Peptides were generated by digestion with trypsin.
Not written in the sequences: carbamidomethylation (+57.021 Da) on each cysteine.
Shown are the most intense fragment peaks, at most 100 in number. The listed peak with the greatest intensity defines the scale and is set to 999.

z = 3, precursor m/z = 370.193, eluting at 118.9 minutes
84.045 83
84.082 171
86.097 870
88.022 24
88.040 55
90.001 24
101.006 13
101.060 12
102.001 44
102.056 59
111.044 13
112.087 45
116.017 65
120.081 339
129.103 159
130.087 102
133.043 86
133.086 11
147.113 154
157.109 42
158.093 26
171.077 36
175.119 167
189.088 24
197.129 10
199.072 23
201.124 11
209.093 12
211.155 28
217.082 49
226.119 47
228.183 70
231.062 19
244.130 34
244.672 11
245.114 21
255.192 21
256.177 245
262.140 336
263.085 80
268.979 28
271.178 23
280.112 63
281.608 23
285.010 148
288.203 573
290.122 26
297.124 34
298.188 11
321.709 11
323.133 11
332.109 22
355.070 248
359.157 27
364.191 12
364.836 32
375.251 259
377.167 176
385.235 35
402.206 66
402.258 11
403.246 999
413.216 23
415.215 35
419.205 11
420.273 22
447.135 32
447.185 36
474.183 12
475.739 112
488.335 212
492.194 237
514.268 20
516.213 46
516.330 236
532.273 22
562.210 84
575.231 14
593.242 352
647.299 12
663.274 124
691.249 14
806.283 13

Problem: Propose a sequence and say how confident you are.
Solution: RVFITDDDK
Estimated confidence: near certain
Also possible: none

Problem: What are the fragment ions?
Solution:
| m/z | ion |
|---|---|
| 84.08 | immonium K-NH3 |
| 86.10 | immonium L/I |
| 88.04 | immonium D |
| 112.09 | immonium R-NH3 |
| 120.08 | immonium F |
| 129.10 | y1-H2O |
| 130.09 | y1-NH3 |
| 147.11 | y1 |
| 189.09 | y3++ |
| 199.07 | internal TD-H2O |
| 217.08 | internal TD |
| 228.18 | a2 |
| 231.06 | internal DD |
| 244.13 | y2-H2O |
| 245.11 | y2-NH3 |
| 256.18 | b2 |
| 262.14 | y2 |
| 297.12 | y5++ |
| 332.11 | internal TDD |
| 359.16 | y3-H2O |
| 364.19 | prec-H2O+++ |
| 375.25 | a3 |
| 377.17 | y3 |
| 385.24 | b3-H2O |
| 403.25 | b3 |
| 415.22 | b7-H2O++ |
| 447.14 | internal TDDD |
| 474.18 | y4-H2O |
| 488.34 | a4 |
| 492.19 | y4 |
| 516.33 | b4 |
| 575.23 | y5-H2O |
| 593.24 | y5 |

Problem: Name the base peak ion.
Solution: At m/z 403.246 the ion is b3, which denotes the first 3 residues (RVF), charge 1+.